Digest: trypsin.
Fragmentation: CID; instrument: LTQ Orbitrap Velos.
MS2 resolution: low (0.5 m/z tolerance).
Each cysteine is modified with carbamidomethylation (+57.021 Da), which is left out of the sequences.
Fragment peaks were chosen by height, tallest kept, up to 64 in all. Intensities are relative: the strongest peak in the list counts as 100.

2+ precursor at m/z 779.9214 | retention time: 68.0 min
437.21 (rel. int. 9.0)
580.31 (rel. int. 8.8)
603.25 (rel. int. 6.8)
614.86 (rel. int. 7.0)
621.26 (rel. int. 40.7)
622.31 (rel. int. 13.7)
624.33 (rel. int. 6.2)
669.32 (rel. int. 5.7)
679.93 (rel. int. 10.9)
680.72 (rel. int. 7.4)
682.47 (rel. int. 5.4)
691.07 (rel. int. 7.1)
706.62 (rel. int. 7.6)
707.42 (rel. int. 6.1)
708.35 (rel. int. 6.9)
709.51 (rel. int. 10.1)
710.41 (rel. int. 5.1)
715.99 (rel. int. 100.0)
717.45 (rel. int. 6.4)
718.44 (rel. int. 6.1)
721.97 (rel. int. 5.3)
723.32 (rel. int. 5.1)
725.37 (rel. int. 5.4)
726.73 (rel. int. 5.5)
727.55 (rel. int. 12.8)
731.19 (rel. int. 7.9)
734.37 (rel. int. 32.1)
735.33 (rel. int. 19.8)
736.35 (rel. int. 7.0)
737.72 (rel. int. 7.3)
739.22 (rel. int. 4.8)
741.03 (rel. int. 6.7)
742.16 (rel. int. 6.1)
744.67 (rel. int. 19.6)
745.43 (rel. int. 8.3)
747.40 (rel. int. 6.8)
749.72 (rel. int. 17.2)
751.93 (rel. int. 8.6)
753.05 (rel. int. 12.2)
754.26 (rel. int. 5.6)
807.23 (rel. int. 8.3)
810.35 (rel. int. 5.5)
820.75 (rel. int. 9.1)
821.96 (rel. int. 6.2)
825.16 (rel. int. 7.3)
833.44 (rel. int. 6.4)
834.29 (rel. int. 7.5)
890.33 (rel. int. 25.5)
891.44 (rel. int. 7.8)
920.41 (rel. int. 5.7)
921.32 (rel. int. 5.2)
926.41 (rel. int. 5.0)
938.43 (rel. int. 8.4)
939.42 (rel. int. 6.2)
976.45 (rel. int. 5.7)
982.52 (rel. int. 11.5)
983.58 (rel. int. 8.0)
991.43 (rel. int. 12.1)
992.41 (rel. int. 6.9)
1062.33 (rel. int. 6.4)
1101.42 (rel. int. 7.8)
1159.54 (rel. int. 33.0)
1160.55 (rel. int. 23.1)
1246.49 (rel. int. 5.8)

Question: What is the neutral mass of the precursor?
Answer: In daltons, 1557.828, from (m/z − 1.00728) × 2.

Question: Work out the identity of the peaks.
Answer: 437.21 [y4] | 621.26 [y6] | 734.37 [y7] | 833.44 [y8] | 890.33 [y9] | 991.43 [y10] | 1159.54 [y12] | 580.31 [y12(2+)] | 715.99 [y15(2+)] | 669.32 [b8] | 938.43 [b11] | 603.25 [y6-H2O] | 708.35 [b9-H2O] | 807.23 [b10-H2O] | 920.41 [b11-H2O] | 622.31 [y6+i] | 735.33 [y7+i] | 891.44 [y9+i] | 939.42 [b11+i] | 992.41 [y10+i] | 1160.55 [y12+i]

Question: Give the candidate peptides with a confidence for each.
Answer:
1. GAPSSPATGVLPSPQGK[+8.0142], probability 0.99